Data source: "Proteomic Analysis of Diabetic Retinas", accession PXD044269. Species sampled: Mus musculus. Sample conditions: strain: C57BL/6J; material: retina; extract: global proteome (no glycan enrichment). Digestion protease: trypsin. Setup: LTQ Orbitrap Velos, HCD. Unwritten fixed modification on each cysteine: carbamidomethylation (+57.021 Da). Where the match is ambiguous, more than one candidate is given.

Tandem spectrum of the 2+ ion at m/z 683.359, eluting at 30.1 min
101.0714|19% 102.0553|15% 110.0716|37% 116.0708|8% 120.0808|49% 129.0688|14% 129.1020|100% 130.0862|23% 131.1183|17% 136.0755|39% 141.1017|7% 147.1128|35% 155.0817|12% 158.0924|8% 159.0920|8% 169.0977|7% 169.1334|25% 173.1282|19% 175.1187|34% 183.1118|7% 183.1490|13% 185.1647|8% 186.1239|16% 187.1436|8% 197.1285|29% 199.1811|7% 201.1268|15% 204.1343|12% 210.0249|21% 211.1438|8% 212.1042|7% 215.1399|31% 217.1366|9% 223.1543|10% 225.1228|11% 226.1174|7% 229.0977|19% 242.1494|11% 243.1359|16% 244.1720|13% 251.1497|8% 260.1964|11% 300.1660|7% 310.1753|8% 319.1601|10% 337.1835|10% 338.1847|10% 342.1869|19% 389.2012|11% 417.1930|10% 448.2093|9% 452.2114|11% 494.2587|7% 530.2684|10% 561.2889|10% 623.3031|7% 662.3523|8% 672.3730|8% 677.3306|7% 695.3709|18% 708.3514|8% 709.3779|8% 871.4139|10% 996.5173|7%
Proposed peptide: IQGPVYFLEDGK
Match probability: 0.99
PTMs: none | Elemental formula: C64H96N14O19 | Bonds covered: 8 of 11 | Protein match: WD repeat domain 17 (Wdr17, E9Q271) | Position in protein: 1282-1293 | Neutral mass: 1364.703 Da | Residues the ladder does not order: I1-Q2, G3-V5
Labelled peaks: 129.1020 -> y1-H2O, 120.0808 -> immonium F, 136.0755 -> immonium Y, 147.1128 -> y1, 130.0862 -> y1-NH3, 101.0714 -> immonium Q, 186.1239 -> y2-H2O, 102.0553 -> immonium E, 204.1343 -> y2, 242.1494 -> b2, 225.1228 -> b2-NH3, 871.4139 -> y7, 561.2889 -> y5, 319.1601 -> y3, 448.2093 -> y4, 708.3514 -> y6